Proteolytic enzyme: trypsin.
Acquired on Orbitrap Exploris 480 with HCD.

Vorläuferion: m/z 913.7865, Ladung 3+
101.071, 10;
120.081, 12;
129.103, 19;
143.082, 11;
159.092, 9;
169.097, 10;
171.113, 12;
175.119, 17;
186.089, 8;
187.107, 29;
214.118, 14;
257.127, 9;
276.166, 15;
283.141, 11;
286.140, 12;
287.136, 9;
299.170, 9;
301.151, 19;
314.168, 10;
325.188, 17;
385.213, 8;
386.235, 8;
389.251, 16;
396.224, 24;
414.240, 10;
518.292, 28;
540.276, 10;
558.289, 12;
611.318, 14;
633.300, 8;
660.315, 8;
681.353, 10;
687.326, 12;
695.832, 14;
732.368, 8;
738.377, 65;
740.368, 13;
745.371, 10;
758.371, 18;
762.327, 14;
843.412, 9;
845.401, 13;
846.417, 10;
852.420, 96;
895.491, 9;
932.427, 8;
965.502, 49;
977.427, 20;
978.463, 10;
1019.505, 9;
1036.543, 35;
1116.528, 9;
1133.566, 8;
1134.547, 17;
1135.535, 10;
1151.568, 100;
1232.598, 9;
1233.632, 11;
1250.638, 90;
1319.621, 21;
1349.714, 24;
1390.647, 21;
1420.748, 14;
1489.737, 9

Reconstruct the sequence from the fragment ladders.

The uncharged mass of the precursor at m/z 913.7865 (3+) is 2738.338 Da.

y series (read from the C-terminus; start 19.018, water plus a proton):
y1 175.119: +156.101 = R
y2 276.166: +101.047 = T
y3 389.251: +113.085 = L/I
y4 518.292: +129.041 = E
y5 681.353: +163.061 = Y
y6 738.377: +57.024 = G
y7 852.420: +114.043 = N
y8 965.502: +113.082 = L/I
y9 1036.543: +71.041 = A
y10 1151.568: +115.025 = D
y11 1250.638: +99.070 = V
y12 1349.714: +99.076 = V
y13 1420.748: +71.034 = A
The gap from the last y ion to the whole peptide (MH+) is 1318.60, which corresponds to a gap of unknown composition

b ions, from the N-terminus, starting at a proton (1.007):
b2 143.082: +142.075 = possibly A + A
b3 214.118: +71.036 = A
b4 301.151: +87.033 = S
b5 414.240: +113.089 = L/I
b7 558.289: +144.049 = a gap, perhaps G + S
b9 758.371: +200.082 = a gap, perhaps A + E
b10 845.401: +87.030 = S
b11 932.427: +87.026 = S
b(n) 1319.621: +387.194 = a gap of unknown composition
b(n) 1390.647: +71.026 = A

Together the steps give <gap 142.075>ASL<gap 144.049><gap 200.082>SS<gap 387.194>AVVDALNGYELTR, with each open stretch written as its mass. Any L could be I.

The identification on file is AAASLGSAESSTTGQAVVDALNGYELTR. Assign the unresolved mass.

142.075: AA, 142.074 by calculation
144.049: GS, 144.053 by calculation
200.082: AE, 200.080 by calculation
387.194: TTGQ, 387.175 by calculation
The peptide's calculated mass is 2738.336 Da.

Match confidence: 0.99
Ion assignments:
101.07: imm. Q
143.08: b2
171.11: internal LG
175.12: y1
186.09: internal GQ
214.12: b3
257.13: internal GQA
276.17: y2
283.14: b4-H2O
286.14: internal VDA
287.14: internal TGQ
299.17: internal QAV
301.15: b4
389.25: y3
396.22: b5-H2O
414.24: b5
518.29: y4
540.28: b7-H2O
558.29: b7
611.32: b8-H2O
681.35: y5
738.38: y6
740.37: b9-H2O
758.37: b9
845.40: b10
852.42: y7
932.43: b11
965.50: y8
1019.51: y9-NH3
1036.54: y9
1116.53: b13-H2O
1133.57: y10-H2O
1134.55: b13
1151.57: y10
1233.63: y11-NH3
1250.64: y11
1319.62: b15
1349.71: y12
1390.65: b16
1420.75: y13
1489.74: b17